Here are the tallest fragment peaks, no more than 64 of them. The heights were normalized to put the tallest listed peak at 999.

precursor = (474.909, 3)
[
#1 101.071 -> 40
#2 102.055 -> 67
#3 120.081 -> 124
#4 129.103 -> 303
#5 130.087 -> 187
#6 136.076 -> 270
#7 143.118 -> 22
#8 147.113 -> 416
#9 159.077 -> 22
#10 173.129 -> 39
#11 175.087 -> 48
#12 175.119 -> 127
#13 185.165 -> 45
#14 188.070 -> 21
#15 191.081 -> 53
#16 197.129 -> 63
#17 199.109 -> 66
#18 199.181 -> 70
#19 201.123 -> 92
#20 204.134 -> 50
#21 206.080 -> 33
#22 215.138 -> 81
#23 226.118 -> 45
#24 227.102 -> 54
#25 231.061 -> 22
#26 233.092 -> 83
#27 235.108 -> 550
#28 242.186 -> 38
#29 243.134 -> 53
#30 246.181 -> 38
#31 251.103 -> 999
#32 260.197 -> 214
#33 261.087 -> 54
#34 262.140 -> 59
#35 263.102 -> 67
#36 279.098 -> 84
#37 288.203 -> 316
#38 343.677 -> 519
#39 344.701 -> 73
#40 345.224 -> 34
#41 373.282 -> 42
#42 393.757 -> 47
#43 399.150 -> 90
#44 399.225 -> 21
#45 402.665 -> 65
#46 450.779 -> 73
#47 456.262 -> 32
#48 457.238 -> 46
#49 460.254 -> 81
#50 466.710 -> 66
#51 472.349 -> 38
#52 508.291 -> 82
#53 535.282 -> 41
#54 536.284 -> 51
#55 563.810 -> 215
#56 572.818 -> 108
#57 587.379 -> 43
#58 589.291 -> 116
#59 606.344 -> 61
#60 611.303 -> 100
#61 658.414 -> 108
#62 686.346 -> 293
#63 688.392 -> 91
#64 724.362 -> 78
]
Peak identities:
* 251.103 = a2
* 147.113 = y1
* 129.103 = y1-H2O
* 136.076 = immonium Y
* 563.810 = y10-H2O++
* 260.197 = y2
* 130.087 = y1-NH3
* 572.818 = y10++
* 658.414 = y6
* 279.098 = b2
* 508.291 = y9++
* 450.779 = y8++
* 261.087 = b2-H2O
* 393.757 = y7++
* 587.379 = y5
* 373.282 = y3
* 242.186 = y2-H2O
* 472.349 = y4
* 399.225 = internal ADVI
Interpretation: DYQ[Deamidated]DNKADVILK, probability 0.95
Neutral mass: 1421.705 Da
Order not fixed by the main ion series: D1-Y2

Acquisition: The material is from Homo sapiens. Recorded for this sample: strain: UT-7; material: cultured cells; fraction: SCX fraction 1; method: Q Exactive, label-free. Proteolysis was carried out with trypsin. The method of fragmentation was HCD.